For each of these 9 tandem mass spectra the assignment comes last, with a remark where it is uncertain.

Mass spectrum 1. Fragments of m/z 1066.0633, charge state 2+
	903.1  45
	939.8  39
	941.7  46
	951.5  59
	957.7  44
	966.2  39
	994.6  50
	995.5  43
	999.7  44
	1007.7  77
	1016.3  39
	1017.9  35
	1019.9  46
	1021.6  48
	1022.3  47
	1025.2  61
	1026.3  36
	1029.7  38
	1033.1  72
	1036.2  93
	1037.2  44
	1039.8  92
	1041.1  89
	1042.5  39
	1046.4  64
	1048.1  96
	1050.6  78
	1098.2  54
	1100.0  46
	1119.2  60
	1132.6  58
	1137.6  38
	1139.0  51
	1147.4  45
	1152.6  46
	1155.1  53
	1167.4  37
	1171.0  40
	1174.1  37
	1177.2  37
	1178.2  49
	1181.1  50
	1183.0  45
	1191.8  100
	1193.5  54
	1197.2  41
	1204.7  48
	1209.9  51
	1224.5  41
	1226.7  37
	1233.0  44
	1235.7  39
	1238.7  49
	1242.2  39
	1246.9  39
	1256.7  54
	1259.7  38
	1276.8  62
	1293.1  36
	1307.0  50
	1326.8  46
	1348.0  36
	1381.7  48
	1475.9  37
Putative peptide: unidentified

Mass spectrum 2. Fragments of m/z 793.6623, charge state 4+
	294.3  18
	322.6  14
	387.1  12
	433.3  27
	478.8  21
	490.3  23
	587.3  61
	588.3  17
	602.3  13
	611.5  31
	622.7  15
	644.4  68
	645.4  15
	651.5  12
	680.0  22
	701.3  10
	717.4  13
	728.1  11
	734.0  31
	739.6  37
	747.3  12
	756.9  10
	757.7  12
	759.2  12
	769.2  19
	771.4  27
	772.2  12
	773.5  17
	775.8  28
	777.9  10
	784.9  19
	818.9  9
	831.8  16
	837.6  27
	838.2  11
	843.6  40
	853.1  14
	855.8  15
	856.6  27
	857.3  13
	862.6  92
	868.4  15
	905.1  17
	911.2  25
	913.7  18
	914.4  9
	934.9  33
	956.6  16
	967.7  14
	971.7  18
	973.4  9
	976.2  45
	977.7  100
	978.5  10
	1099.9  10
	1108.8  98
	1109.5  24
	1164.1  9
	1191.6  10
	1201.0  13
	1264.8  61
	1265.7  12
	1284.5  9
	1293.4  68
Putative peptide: LQEAQM[+15.9949]QQGPEAHK[+229.1629]EPPAPSQGPGGK[+229.1629]
P(correct): 99%
PTMs: oxidation on M6, a TMT 6/10/11-plex tag on K14 and a TMT 6/10/11-plex tag on K26; Share of listed intensity explained: 65%; Bonds covered: 13 of 25; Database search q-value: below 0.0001
Labelled peaks:
y2	433.3
y3	490.3
y4	587.3
y4(2+)	294.3
y5	644.4
y5(2+)	322.6
y8	956.6
y8(2+)	478.8
y11(2+)	611.5
y18(3+)	734.0
y19(2+)	1164.1
y21(3+)	868.4
y23(3+)	934.9
y24(3+)	977.7
b6	717.4
b8	973.4
b15(2+)	976.2
b18(2+)	1108.8
b18(3+)	739.6
b20(2+)	1201.0
b21(2+)	1264.8
b21(3+)	843.6
b22(2+)	1293.4
b22(3+)	862.6
b10-18	1109.5
b20-18(2+)	1191.6
y4 M+1	588.3
y5 M+1	645.4

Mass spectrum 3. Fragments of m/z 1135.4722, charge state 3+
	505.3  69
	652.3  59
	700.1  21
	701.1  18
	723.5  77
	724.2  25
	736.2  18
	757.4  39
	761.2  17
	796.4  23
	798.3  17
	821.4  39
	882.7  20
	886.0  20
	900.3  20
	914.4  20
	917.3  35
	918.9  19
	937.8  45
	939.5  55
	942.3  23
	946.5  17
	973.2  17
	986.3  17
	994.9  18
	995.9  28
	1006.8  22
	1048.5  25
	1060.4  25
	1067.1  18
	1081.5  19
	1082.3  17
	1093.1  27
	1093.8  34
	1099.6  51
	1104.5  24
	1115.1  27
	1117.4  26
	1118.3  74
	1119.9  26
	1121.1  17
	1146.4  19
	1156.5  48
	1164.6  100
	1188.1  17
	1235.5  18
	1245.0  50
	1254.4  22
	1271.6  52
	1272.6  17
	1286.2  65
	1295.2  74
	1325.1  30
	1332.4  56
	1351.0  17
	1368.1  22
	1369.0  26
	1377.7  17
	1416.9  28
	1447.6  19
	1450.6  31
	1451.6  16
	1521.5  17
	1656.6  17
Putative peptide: EGQEENETC[+57.0215]SGGNENQELQDGC[+57.0215]SEAFEK[+229.1629]
P(correct): 99%
PTMs: carbamidomethylation on C9, carbamidomethylation on C22 and a TMT 6/10/11-plex tag on K28; Share of listed intensity explained: 57%; Bonds covered: 14 of 27; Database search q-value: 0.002
Labelled peaks:
y2	505.3
y3	652.3
y4	723.5
y6	939.5
y7	1099.6
y8	1156.5
y9	1271.6
y12(2+)	821.4
y14(2+)	942.3
y15(2+)	1006.8
y18(2+)	1121.1
y20(2+)	1245.0
y21(2+)	1295.2
y23(2+)	1416.9
b8	917.3
b14	1521.5
b14(2+)	761.2
b16(2+)	882.7
b26(2+)	1450.6
y7-18	1081.5
b7-18	798.3
b8-17	900.3
b9-17	1060.4
b10-18	1146.4
b17-18(2+)	937.8
b24-18(2+)	1332.4
b25-18(2+)	1368.1
y19(2+) or b10	1164.6
y9 M+1	1272.6

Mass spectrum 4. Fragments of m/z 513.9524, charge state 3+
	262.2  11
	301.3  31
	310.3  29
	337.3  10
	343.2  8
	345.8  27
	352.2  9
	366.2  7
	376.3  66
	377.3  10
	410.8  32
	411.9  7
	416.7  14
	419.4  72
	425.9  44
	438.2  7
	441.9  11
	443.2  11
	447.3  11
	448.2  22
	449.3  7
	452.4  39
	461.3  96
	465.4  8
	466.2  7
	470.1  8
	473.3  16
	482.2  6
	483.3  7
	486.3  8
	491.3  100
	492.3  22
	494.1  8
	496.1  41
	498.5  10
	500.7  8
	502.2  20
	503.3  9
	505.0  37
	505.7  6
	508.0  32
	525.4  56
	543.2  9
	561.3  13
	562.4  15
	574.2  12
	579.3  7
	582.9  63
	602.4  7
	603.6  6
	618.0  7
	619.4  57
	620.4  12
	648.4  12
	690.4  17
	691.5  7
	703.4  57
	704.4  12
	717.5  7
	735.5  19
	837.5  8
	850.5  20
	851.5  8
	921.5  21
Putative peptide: DK[+229.1629]TEFAQDK[+229.1629]
P(correct): 99%
PTMs: a TMT 6/10/11-plex tag on K2 and a TMT 6/10/11-plex tag on K9; Share of listed intensity explained: 67%; Bonds covered: 6 of 8; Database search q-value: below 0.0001
Labelled peaks:
y1	376.3
y2	491.3
y3	619.4
y3(2+)	310.3
y4	690.4
y4(2+)	345.8
y5	837.5
y5(2+)	419.4
b2	473.3
b4	703.4
b4(2+)	352.2
b5	850.5
b5(2+)	425.9
b6	921.5
b6(2+)	461.3
b7(2+)	525.4
b8(2+)	582.9
y3-17	602.4
b4-18(2+)	343.2
b5-18(2+)	416.7
b6-18(2+)	452.4
prec-18(3+)	508.0
y1 M+1	377.3
y2 M+1	492.3
y3 M+1	620.4
y4 M+1	691.5
b4 M+1	704.4
b5 M+1	851.5

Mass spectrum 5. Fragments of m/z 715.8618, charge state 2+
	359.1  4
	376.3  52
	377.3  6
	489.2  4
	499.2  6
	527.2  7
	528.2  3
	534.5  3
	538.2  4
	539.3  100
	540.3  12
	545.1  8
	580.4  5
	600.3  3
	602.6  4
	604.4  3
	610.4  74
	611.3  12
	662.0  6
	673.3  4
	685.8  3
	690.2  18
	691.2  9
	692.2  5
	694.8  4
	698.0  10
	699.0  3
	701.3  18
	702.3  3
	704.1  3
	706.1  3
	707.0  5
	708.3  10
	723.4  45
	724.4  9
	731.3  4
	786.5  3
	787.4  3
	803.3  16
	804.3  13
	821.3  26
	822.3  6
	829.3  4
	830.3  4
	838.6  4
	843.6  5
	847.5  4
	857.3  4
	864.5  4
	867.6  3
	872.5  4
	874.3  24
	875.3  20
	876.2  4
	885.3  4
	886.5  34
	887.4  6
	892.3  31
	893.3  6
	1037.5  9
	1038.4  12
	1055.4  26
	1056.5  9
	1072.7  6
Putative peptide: ENDWYLAYK[+229.1629]
P(correct): 99%
PTMs: a TMT 6/10/11-plex tag on K9; Share of listed intensity explained: 74%; Bonds covered: 6 of 8; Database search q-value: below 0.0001
Labelled peaks:
y1	376.3
y2	539.3
y3	610.4
y4	723.4
y5	886.5
y6	1072.7
b3	359.1
b4	545.1
b5	708.3
b6	821.3
b7	892.3
b8	1055.4
b4-18	527.2
b5-18	690.2
b6-18	803.3
b7-18	874.3
b8-18	1037.5
b8-17	1038.4
y1 M+1	377.3
y2 M+1	540.3
y3 M+1	611.3
y4 M+1	724.4
b6 M+1	822.3
y5 M+1	887.4
b7 M+1	893.3
b8 M+1	1056.5

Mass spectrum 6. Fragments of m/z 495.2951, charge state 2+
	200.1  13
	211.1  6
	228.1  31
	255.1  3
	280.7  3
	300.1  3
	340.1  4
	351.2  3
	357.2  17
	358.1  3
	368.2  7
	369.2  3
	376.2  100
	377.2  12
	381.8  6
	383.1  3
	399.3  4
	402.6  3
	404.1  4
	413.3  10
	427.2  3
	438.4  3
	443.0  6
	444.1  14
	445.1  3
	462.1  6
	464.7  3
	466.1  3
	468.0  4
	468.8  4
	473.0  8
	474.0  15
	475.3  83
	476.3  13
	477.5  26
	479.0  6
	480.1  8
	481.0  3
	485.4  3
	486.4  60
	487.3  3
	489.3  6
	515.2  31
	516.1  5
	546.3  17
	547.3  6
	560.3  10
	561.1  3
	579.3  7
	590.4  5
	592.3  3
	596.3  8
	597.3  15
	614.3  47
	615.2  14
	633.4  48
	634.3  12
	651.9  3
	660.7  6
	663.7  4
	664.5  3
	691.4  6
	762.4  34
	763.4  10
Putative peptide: NLESAVK[+229.1629]
P(correct): 99%
PTMs: a TMT 6/10/11-plex tag on K7; Share of listed intensity explained: 75%; Bonds covered: 5 of 6; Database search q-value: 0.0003
Labelled peaks:
y1	376.2
y2	475.3
y3	546.3
y4	633.4
y5	762.4
b2	228.1
b3	357.2
b4	444.1
b5	515.2
b6	614.3
b2-17	211.1
b3-17	340.1
b4-17	427.2
b6-18	596.3
b6-17	597.3
a2	200.1
prec-18(2+)	486.4
b3 M+1	358.1
y1 M+1	377.2
b4 M+1	445.1
y2 M+1	476.3
b5 M+1	516.1
y3 M+1	547.3
b6 M+1	615.2
y4 M+1	634.3
y5 M+1	763.4

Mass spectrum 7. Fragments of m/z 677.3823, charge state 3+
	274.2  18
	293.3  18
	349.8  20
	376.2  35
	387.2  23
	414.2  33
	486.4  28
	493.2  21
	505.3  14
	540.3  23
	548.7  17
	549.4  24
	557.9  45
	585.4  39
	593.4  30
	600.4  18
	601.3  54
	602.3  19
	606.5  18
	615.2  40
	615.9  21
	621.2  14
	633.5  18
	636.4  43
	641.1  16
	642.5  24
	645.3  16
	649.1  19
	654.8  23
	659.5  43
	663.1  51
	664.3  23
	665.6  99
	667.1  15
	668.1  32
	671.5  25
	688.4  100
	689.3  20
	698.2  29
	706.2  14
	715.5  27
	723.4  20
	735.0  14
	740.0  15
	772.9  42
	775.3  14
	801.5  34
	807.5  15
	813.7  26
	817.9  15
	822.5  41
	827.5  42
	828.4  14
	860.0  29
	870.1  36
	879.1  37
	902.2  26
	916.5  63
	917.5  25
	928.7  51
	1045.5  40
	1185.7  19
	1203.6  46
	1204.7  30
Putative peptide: NLK[+229.1629]LEGTEDLSDVLVR
P(correct): 99%
PTMs: a TMT 6/10/11-plex tag on K3; Share of listed intensity explained: 56%; Bonds covered: 13 of 15; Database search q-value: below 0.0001
Labelled peaks:
y2	274.2
y3	387.2
y4	486.4
y5	601.3
y6	688.4
y7	801.5
y8	916.5
y9	1045.5
y11	1203.6
y12(2+)	667.1
y13(2+)	723.4
y14(2+)	902.2
b3	585.4
b3(2+)	293.3
b4(2+)	349.8
b5	827.5
b5(2+)	414.2
b7(2+)	493.2
b8(2+)	557.9
b9(2+)	615.2
b11(2+)	715.5
b12(2+)	772.9
b13(2+)	822.5
b14(2+)	879.1
b15(2+)	928.7
b9-18(2+)	606.5
b14-18(2+)	870.1
y6 M+1	689.3
b5 M+1	828.4
y8 M+1	917.5
y11 M+1	1204.7

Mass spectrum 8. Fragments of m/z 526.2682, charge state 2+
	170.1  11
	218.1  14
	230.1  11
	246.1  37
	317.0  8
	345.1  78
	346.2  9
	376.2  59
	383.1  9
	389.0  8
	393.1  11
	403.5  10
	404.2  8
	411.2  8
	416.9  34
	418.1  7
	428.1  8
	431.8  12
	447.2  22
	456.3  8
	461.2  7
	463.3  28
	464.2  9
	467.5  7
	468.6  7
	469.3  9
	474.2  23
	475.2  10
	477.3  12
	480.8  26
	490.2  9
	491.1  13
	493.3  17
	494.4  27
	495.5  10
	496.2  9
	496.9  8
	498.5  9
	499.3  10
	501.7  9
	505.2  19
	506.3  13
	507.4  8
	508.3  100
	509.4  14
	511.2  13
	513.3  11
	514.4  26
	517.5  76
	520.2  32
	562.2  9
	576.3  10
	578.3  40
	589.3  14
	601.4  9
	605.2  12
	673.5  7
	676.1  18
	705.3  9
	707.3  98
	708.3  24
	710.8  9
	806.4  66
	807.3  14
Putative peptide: NMVEDSK[+229.1629]
P(correct): 99%
PTMs: a TMT 6/10/11-plex tag on K7; Share of listed intensity explained: 47%; Bonds covered: 6 of 6; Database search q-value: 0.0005
Labelled peaks:
y1	376.2
y2	463.3
y3	578.3
y4	707.3
y5	806.4
y6(2+)	469.3
b2	246.1
b3	345.1
b4	474.2
b5	589.3
a2	218.1
a3	317.0
prec-18(2+)	517.5
y2 M+1	464.2
b4 M+1	475.2
y4 M+1	708.3
y5 M+1	807.3

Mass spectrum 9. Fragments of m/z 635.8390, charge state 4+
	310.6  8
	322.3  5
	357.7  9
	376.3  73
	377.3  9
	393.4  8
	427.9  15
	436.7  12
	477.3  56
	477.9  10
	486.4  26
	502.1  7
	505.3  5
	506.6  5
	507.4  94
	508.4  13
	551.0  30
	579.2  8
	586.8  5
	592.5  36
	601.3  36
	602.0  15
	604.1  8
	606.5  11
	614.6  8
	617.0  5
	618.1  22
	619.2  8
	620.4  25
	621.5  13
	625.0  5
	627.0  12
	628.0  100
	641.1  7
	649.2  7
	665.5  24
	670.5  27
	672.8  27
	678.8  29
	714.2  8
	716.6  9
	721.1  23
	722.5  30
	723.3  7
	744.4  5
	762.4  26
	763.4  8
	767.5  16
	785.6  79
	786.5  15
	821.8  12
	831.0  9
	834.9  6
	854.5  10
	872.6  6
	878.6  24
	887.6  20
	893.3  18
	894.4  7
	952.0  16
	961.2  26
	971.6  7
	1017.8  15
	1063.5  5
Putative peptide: [+229.1629]-N[+0.9840]GQLAASVETAGDSELFLMK[+229.1629]
P(correct): 90%
PTMs: a TMT 6/10/11-plex tag on the N-terminus, deamidation on N1 and a TMT 6/10/11-plex tag on K20; Share of listed intensity explained: 59%; Bonds covered: 11 of 19; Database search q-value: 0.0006
Labelled peaks:
y1	376.3
y2	507.4
y3	620.4
y4	767.5
y6(2+)	505.3
y8(2+)	606.5
y10(2+)	670.5
y11(2+)	721.1
y12(2+)	785.6
y13(2+)	834.9
b7	872.6
b8	971.6
b10(2+)	601.3
b12(2+)	665.5
b15(2+)	831.0
b16(2+)	887.6
b17(2+)	961.2
b18(2+)	1017.8
b7-18	854.5
b10-18(2+)	592.5
b11-18(2+)	628.0
b17-18(2+)	952.0
y14(2+) or b16-18(2+)	878.6
y1 M+1	377.3
y2 M+1	508.4
y3 M+1	621.5

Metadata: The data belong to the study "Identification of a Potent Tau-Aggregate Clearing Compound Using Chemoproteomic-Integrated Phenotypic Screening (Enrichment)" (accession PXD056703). Organism of origin: Homo sapiens. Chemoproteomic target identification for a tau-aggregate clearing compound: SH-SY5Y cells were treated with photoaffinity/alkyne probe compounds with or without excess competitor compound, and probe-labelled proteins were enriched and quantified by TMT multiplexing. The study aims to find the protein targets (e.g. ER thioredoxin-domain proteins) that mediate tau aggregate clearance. Sample conditions: strain: SH-SY5Y; material: cell lysate; extract: streptavidin enrichment of probe-labelled proteins. Proteolytic enzyme: trypsin. The spectra come from Orbitrap Fusion Lumos, and fragmentation was by CID. Fragment m/z values are accurate only to about 0.5.